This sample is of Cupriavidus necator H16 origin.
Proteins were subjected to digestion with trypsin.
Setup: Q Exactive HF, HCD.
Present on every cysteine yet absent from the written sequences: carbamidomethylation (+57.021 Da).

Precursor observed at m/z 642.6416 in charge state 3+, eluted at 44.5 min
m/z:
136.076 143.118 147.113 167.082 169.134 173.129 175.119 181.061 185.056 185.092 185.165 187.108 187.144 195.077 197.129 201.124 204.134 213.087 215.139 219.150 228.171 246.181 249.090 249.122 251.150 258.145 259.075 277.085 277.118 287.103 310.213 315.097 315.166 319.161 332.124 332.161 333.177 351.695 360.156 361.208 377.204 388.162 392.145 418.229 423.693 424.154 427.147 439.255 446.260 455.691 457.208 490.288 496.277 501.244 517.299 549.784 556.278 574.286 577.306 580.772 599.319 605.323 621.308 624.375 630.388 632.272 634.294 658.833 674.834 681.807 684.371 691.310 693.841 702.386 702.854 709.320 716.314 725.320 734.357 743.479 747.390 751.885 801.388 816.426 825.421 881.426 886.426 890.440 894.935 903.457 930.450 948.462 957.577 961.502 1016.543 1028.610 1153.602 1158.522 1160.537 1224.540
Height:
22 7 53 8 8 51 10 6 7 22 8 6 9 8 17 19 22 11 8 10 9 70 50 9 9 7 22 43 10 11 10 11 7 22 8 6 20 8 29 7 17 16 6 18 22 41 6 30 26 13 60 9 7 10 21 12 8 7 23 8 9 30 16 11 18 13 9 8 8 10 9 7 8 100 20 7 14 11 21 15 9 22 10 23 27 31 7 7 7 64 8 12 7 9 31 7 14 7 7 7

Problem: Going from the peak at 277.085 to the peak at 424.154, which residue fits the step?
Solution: Delta = 147.069; match: phenylalanine (F) (residue mass 147.068).

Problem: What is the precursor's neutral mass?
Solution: 1924.903 Da, i.e. (m/z − 1.00728) × 3.

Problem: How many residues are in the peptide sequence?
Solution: The peptide is 16 residues long.

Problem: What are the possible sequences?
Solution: M(ox)EFVSYHLSNPPFDVK
Reliability: very high, 99%

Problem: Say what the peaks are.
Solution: 136.076 [imm(Y)] | 147.113 [y1] | 173.129 [internal LS-CO] | 187.108 [internal VS] | 201.124 [internal LS] | 213.087 [b2-CH4SO] | 228.171 [y2-H2O] | 246.181 [y2] | 249.090 [a2] | 249.122 [internal EF-CO] | 251.150 [internal HL] | 259.075 [b2-H2O] | 277.085 [b2] | 277.118 [internal EF] | 315.166 [internal LSN] | 351.695 [y6²⁺] | 360.156 [b3-CH4SO] | 361.208 [y3] | 388.162 [internal SYH] | 424.154 [b3] | 455.691 [b7²⁺] | 457.208 [internal PPFD] | 501.244 [internal SYHL] | 556.278 [internal PPFDV] | 577.306 [y10²⁺] | 621.308 [p-CH4SO³⁺] | 658.833 [y11²⁺] | 684.371 [y6-H2O] | 693.841 [y12-NH3²⁺] | 702.386 [y6] | 709.320 [b6-CH4SO] | 751.885 [y13²⁺] | 816.426 [y7] | 825.421 [y14²⁺] | 881.426 [y15-NH3²⁺] | 886.426 [y8-NH3] | 903.457 [y8] | 1016.543 [y9] | 1153.602 [y10] | 1160.537 [b10-CH4SO] | 1224.540 [b10]

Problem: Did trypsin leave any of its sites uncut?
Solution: No missed cleavages.

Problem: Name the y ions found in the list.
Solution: y1, y2, y3, y6, y7, y8, y9, y10, y11, y13 and y14.

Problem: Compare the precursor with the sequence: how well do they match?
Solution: By calculation the m/z is 642.6416, which means an error of 0.0 ppm.